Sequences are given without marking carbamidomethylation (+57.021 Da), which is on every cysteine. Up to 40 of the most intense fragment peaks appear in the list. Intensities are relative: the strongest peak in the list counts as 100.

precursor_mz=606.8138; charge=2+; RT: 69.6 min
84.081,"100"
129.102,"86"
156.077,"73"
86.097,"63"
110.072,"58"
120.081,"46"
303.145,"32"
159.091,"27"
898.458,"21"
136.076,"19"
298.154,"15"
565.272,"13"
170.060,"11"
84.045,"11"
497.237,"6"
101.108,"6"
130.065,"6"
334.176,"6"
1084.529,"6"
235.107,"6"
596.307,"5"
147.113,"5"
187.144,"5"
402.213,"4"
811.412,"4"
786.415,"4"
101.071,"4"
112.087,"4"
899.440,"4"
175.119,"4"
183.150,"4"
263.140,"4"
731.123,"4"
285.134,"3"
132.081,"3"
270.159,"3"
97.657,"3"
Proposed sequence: KWSFVYVFH, secure
Modified residues: none; Calculated mass: 1211.6128 Da; Precursor error: +0.2 ppm; Protein: Transmembrane glycoprotein NMB (Gpnmb, Q99P91); Residues: 170-178; Organism: Mus musculus; Precursor neutral mass: 1211.613 Da; Order taken from the database: F4-V5
Peak annotations:
84.081,"100" (imm K-NH3)
129.102,"86" (?)
156.077,"73" (y1)
86.097,"63" (?)
110.072,"58" (imm H)
120.081,"46" (imm F)
303.145,"32" (y2)
159.091,"27" (imm W)
898.458,"21" (y7)
136.076,"19" (imm Y)
298.154,"15" (b2-NH3)
565.272,"13" (y4)
170.060,"11" (?)
84.045,"11" (?)
497.237,"6" (int. SFVY)
101.108,"6" (a1)
130.065,"6" (?)
334.176,"6" (int. SFV)
1084.529,"6" (y8)
235.107,"6" (int. SF)
596.307,"5" (?)
147.113,"5" (?)
187.144,"5" (?)
402.213,"4" (b3)
811.412,"4" (b6)
786.415,"4" (?)
101.071,"4" (?)
112.087,"4" (?)
899.440,"4" (?)
175.119,"4" (?)
183.150,"4" (?)
263.140,"4" (int. VY)
731.123,"4" (?)
285.134,"3" (y2-H2O)
132.081,"3" (?)
270.159,"3" (?)
97.657,"3" (?)

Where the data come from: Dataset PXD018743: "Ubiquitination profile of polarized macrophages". The sample was sourced from Mus musculus. Recorded for this sample: material: macrophages; treatment: lipopolysaccharide; extract: K-ε-GG ubiquitin remnant peptide enrichment. The peptides come from proteins digested with trypsin. Acquisition: HCD on Q Exactive.